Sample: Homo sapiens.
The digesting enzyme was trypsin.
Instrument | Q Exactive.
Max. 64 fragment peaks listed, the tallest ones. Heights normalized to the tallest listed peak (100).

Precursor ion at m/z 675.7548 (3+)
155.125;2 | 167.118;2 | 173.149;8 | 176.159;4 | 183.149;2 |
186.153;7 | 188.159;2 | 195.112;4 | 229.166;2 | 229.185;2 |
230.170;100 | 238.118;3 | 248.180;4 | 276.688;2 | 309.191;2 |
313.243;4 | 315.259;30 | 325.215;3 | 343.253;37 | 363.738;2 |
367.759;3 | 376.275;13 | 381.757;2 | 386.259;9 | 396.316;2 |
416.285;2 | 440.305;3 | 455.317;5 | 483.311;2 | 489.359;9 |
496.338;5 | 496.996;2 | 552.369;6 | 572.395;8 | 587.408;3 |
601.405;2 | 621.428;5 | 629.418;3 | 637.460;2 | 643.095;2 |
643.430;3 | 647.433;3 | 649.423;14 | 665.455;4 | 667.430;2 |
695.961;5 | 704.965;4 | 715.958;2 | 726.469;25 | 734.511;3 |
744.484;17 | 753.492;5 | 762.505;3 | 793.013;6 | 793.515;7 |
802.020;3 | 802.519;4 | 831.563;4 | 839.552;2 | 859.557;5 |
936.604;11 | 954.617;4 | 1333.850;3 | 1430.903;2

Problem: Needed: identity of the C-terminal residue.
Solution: Residue: lysine (K).

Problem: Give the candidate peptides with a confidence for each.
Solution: (tmt)-LPPPK(tmt)PLPGT(ph)LK(tmt) (99%)

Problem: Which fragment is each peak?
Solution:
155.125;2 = ? | 167.118;2 = internal PP-CO | 173.149;8 = ? | 176.159;4 = ? | 183.149;2 = ? |
186.153;7 = ? | 188.159;2 = ? | 195.112;4 = internal PP | 229.166;2 = ? | 229.185;2 = ? |
230.170;100 = cleaved tag | 238.118;3 = ? | 248.180;4 = ? | 276.688;2 = ? | 309.191;2 = ? |
313.243;4 = ? | 315.259;30 = a(1) | 325.215;3 = ? | 343.253;37 = b(1) | 363.738;2 = y(5)-H3PO4^2 |
367.759;3 = ? | 376.275;13 = y(1) | 381.757;2 = ? | 386.259;9 = ? | 396.316;2 = ? |
416.285;2 = ? | 440.305;3 = b(2) | 455.317;5 = internal PK(tmt) | 483.311;2 = ? | 489.359;9 = y(2) |
496.338;5 = b(5)^2 | 496.996;2 = ? | 552.369;6 = internal PPK(tmt) | 572.395;8 = y(3)-H3PO4 | 587.408;3 = ? |
601.405;2 = b(7)^2 | 621.428;5 = ? | 629.418;3 = y(4)-H3PO4 | 637.460;2 = ? | 643.095;2 = parent-H3PO4^3 |
643.430;3 = parent-H3PO4^3 isotope | 647.433;3 = y(8)-H3PO4^2 | 649.423;14 = internal PPPK(tmt) | 665.455;4 = internal PK(tmt)PL | 667.430;2 = ? |
695.961;5 = y(9)-H3PO4^2 | 704.965;4 = ? | 715.958;2 = ? | 726.469;25 = y(5)-H3PO4 | 734.511;3 = ? |
744.484;17 = y(10)-H3PO4^2 | 753.492;5 = ? | 762.505;3 = internal PPK(tmt)PL | 793.013;6 = y(11)-H3PO4^2 | 793.515;7 = y(11)-H3PO4^2 isotope |
802.020;3 = ? | 802.519;4 = ? | 831.563;4 = ? | 839.552;2 = y(6)-H3PO4 | 859.557;5 = internal PPPK(tmt)PL |
936.604;11 = y(7)-H3PO4 | 954.617;4 = ? | 1333.850;3 = ? | 1430.903;2 = ?

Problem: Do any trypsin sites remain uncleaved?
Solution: Zero missed sites.

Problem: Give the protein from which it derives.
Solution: Disintegrin and metalloproteinase domain-containing protein 10 (ADAM10, O14672), residues 710 to 721.

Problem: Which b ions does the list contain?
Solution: b1, b2, b5 and b7.

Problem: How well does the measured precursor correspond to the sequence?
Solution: The error is +0.9 ppm relative to the theoretical m/z of 675.7542.